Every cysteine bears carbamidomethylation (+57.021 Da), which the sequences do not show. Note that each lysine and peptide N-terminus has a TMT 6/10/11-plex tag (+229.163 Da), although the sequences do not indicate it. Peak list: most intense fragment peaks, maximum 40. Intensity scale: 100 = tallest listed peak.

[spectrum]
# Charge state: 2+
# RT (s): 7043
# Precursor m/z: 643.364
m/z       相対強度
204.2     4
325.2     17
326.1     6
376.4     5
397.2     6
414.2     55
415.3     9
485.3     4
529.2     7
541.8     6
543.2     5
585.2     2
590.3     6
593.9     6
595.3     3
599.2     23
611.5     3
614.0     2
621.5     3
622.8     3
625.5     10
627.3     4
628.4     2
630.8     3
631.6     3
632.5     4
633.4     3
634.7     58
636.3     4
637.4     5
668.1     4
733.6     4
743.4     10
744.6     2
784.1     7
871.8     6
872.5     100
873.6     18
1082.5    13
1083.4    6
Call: VEALTEPLNA
How sure: 90%
Mods: only the fixed ones | Chemical formula: C54[13C]4H97N12[15N]O19 | Theoretical neutral mass: 1284.7128 Da | Share of listed intensity explained: 66% | Cleavages seen: 4 of 9 | Protein: CKLF-like MARVEL transmembrane domain-containing protein 6 (Cmtm6, Q9CZ69) | Protein positions: 174-183
Assignments: y4 = 414.2 | y5 = 543.2 | b3 = 529.2 | b5 = 743.4 | b6 = 872.5 | b8 = 1082.5 | y4-NH3 = 397.2 | y6-NH3 = 627.3 | prec-H2O(2+) = 634.7 | y4+i = 415.3 | b6+i = 873.6 | b8+i = 1083.4

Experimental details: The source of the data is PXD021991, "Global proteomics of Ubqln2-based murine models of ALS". The study's record names Homo sapiens and Mus musculus. Urea lysis, reduction/alkylation, methanol-chloroform precipitation, LysC/trypsin digestion, TMT10-plex labelling, basic-pH reversed-phase fractionation (12 fractions), nanoLC C18 with SPS-MS3 on an Orbitrap Fusion. Sample conditions: material: hippocampus; tmt channels: Ubqln2 knockout and wild type littermates mixed; method: TMT10-plex SPS-MS3, Orbitrap Fusion; fraction: 3. The peptides result from digestion with trypsin. Which fragmentation method? CID. Fragment m/z values are accurate only to about 0.5.